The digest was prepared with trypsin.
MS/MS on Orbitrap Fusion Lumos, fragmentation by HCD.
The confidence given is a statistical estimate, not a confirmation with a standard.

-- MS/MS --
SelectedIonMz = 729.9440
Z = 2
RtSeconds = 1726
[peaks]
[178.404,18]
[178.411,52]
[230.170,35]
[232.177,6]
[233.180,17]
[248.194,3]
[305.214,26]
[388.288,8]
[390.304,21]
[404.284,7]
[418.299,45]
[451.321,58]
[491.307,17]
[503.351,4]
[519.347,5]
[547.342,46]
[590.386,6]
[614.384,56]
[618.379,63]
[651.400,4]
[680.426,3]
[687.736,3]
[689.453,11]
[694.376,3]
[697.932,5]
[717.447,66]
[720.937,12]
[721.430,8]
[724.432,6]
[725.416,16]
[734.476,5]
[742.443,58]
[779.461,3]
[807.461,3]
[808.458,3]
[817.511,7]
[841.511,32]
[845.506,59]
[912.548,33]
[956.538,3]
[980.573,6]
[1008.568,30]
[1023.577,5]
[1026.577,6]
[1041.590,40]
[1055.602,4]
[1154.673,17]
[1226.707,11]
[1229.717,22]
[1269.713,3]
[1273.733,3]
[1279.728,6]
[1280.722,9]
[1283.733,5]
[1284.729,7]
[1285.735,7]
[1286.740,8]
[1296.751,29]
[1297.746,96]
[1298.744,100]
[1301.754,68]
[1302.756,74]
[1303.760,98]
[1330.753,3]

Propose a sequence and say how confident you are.
(tmtpro)-LEAVQYK(tmtpro) [99%]

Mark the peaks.
- y1, 451.32
- y2, 614.38
- y3, 742.44
- y4, 841.51
- y5, 912.55
- y6, 1041.59
- b1, 418.30
- b2, 547.34
- b3, 618.38
- b4, 717.45
- b5, 845.51
- b6, 1008.57
- y3-H2O, 724.43
- y3-NH3, 725.42
- y6-H2O, 1023.58
- a1, 390.30
- a2, 519.35
- a3, 590.39
- a4, 689.45
- a5, 817.51
- a6, 980.57
- parent-H2O 2+, 720.94
- parent-NH3 2+, 721.43
- tag ion, 305.21

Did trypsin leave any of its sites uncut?
It has none.

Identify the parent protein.
Cystatin-A (CSTA, P01040), residues 38 to 44.